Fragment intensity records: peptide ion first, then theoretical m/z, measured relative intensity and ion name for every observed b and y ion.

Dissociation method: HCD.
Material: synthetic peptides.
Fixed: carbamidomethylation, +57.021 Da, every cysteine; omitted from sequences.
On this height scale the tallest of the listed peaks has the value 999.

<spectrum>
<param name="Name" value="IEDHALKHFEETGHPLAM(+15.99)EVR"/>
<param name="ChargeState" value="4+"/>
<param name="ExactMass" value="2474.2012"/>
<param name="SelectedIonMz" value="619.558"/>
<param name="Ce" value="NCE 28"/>
<moz>175.119 243.134 274.187 416.223 472.751 495.220 546.285 548.930 556.931 566.257 599.630 610.807 618.976 621.302 661.004 679.341 691.667 692.830 706.690 734.387 734.681 745.032 754.362 766.364 788.046 822.892 831.439</moz>
<int>124 144 275 999 101 51 114 100 260 51 68 335 79 340 175 115 62 117 149 208 82 370 189 256 215 593 301</int>
<ion>"y1" "b2" "y2" "y7^2+" "b8^2+" "b4" "b9^2+" "b14^3+" "y14^3+" "b5" "y15^3+" "b10^2+" "b16^3+" "y5" "y17^3+" "b6" "b18^3+" "y12^2+" "y18^3+" "y6" "b19^3+" "y19^3+" "b13^2+" "y13^2+" "y20^3+" "b14^2+" "y7"</ion>
</spectrum>

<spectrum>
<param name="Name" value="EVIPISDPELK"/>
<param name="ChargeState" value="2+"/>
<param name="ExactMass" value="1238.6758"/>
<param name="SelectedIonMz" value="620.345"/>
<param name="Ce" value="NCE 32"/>
<moz>147.113 229.118 260.197 342.202 389.239 401.221 439.255 449.748 486.292 506.290 601.319 688.351 801.435 898.488 1011.572</moz>
<int>51 878 129 50 7 3 6 565 662 49 42 321 128 999 60</int>
<ion>"y1" "b2" "y2" "b3" "y3" "y7^2+" "b4" "y8^2+" "y4" "y9^2+" "y5" "y6" "y7" "y8" "y9"</ion>
</spectrum>

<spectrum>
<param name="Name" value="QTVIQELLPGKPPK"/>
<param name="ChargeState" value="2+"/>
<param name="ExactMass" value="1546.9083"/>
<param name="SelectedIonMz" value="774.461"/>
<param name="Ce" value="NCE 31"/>
<moz>147.113 230.114 244.166 329.182 341.218 442.266 469.313 526.335 553.832 570.325 610.374 623.388 659.908 699.367 736.472 812.451 849.556 925.535 978.598 1106.657 1219.741 1318.809</moz>
<int>78 216 115 237 999 73 42 21 27 39 38 842 24 76 232 102 152 65 229 276 203 81</int>
<ion>"y1" "b2" "y2" "b3" "y3" "b4" "y4" "y5" "y10^2+" "b5" "y11^2+" "y6" "y12^2+" "b6" "y7" "b7" "y8" "b8" "y9" "y10" "y11" "y12"</ion>
</spectrum>

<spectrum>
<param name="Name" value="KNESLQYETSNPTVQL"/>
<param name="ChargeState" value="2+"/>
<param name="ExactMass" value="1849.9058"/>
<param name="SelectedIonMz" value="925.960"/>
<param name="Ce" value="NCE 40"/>
<moz>132.102 260.160 359.229 372.188 459.220 557.329 572.304 700.362 863.426 992.468 1093.516</moz>
<int>501 572 145 260 378 323 488 999 521 440 159</int>
<ion>"y1" "y2" "y3" "b3" "b4" "y5" "b5" "b6" "b7" "b8" "b9"</ion>
</spectrum>

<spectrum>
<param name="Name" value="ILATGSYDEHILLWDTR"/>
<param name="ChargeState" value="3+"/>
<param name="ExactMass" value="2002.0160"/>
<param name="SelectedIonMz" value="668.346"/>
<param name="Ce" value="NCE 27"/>
<moz>175.119 227.175 276.167 298.213 391.194 399.260 577.273 591.817 690.357 730.862 774.378 802.889 853.413 888.931 945.473 1053.584 1087.505 1200.589 1297.654</moz>
<int>30 363 214 66 34 26 56 25 69 31 43 246 296 999 157 39 29 29 32</int>
<ion>"y1" "b2" "y2" "b3" "y3" "b4" "y4" "y9^2+" "y5" "y11^2+" "y12^2+" "y13^2+" "y14^2+" "y15^2+" "y16^2+" "y8" "b10" "b11" "y10"</ion>
</spectrum>